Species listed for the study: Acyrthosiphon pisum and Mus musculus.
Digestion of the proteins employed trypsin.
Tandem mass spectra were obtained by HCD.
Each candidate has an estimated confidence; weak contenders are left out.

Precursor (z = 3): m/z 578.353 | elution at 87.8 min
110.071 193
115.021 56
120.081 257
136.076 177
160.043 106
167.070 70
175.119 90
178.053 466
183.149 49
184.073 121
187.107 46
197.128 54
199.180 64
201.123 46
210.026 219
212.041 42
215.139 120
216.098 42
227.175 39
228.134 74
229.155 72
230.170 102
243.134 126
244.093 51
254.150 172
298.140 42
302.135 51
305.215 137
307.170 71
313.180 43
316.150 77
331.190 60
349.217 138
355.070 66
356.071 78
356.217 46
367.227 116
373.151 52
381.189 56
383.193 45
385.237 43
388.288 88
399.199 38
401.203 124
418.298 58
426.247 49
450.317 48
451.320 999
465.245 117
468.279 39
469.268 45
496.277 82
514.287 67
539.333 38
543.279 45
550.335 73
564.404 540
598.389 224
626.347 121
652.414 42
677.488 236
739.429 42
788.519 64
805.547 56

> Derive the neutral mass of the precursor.
1732.037 Da, from (m/z − 1.00728) × 3.

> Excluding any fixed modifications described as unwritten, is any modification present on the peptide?
Yes, specifically a TMTpro tag on K13.

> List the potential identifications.
GTIEILSDVQLIK[TMTpro]
Confidence in the match: confident

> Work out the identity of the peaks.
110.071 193 n/a
115.021 56 n/a
120.081 257 n/a
136.076 177 n/a
160.043 106 n/a
167.070 70 n/a
175.119 90 n/a
178.053 466 n/a
183.149 49 n/a
184.073 121 n/a
187.107 46 n/a
197.128 54 n/a
199.180 64 n/a
201.123 46 n/a
210.026 219 n/a
212.041 42 n/a
215.139 120 n/a
216.098 42 n/a
227.175 39 n/a
228.134 74 n/a
229.155 72 n/a
230.170 102 n/a
243.134 126 n/a
244.093 51 n/a
254.150 172 b3-H2O
298.140 42 internal-LSD-H2O
302.135 51 internal-SDV
305.215 137 cleaved tag
307.170 71 n/a
313.180 43 n/a
316.150 77 internal-LSD
331.190 60 n/a
349.217 138 n/a
355.070 66 n/a
356.071 78 n/a
356.217 46 internal-IEI
367.227 116 n/a
373.151 52 n/a
381.189 56 n/a
383.193 45 b4-H2O
385.237 43 n/a
388.288 88 n/a
399.199 38 n/a
401.203 124 b4
418.298 58 n/a
426.247 49 n/a
450.317 48 n/a
451.320 999 y1
465.245 117 n/a
468.279 39 n/a
469.268 45 n/a
496.277 82 b5-H2O
514.287 67 b5
539.333 38 n/a
543.279 45 n/a
550.335 73 n/a
564.404 540 y2
598.389 224 n/a
626.347 121 n/a
652.414 42 n/a
677.488 236 y3
739.429 42 n/a
788.519 64 y4-NH3
805.547 56 y4

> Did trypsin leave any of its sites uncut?
No missed cleavages.

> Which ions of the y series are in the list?
y1, y2, y3 and y4.